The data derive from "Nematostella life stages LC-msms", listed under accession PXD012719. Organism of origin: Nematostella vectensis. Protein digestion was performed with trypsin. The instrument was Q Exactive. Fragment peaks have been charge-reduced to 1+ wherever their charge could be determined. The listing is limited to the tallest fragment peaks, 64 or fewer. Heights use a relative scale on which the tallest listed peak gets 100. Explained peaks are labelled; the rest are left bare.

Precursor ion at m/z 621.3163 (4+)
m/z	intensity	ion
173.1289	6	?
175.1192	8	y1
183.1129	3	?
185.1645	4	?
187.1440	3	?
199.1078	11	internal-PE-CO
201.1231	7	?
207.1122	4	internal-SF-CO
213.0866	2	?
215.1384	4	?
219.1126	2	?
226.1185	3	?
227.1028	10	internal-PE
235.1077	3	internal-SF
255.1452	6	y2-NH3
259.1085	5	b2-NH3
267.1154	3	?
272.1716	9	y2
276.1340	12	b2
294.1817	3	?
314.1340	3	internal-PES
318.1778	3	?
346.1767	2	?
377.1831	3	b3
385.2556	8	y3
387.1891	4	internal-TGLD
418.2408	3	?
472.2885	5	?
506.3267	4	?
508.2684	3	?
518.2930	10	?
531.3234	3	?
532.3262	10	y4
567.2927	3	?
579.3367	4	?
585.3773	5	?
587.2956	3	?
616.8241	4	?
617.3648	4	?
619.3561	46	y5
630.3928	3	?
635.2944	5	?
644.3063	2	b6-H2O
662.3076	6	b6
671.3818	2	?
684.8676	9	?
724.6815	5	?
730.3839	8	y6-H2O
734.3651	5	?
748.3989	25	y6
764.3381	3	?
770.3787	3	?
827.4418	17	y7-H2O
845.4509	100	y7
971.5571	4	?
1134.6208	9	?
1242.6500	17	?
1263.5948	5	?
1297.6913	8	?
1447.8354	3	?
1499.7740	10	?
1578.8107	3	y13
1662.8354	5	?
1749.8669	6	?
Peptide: FQTGLDLEFNKMNVPESFLPR - near certain, 99%
Modified residues: none; Formula: C113H172N28O33S; Calculated monoisotopic mass: 2481.2362 Da; Share of listed intensity explained: 60%; Backbone bonds with an ion: 11 of 20; Measured neutral mass: 2481.236 Da; Residues whose order the peaks leave open: F1-Q2, G4-D6, L7-E8, F9-V14